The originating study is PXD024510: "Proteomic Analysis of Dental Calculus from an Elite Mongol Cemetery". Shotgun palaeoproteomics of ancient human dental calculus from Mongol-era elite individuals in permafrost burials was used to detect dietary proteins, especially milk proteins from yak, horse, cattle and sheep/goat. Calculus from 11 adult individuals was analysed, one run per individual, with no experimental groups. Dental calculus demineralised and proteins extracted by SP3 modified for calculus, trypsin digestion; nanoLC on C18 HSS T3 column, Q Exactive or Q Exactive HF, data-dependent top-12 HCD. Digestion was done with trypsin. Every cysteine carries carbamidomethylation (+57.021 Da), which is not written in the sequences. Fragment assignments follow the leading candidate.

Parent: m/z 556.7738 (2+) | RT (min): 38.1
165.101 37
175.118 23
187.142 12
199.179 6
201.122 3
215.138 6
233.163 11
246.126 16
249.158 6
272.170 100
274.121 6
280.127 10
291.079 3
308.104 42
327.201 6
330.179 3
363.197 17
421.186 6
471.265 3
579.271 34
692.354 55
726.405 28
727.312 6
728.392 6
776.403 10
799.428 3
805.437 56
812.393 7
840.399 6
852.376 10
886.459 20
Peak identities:
y1 175.12
y3 363.20
y5 579.27
y6 692.35
y7 805.44
b2 308.10
b3 421.19
internal-IT-CO 187.14
internal-IT 215.14
internal-CI-CO 246.13
internal-CI 274.12
Matches: {"FCIITDTSR": 0.99}
Molecular formula: C47H77N13O16S
Error: -0.1 ppm
Explained intensity: 49%
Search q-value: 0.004
Order taken from the database: F1-C2, T5-D6, T7-S8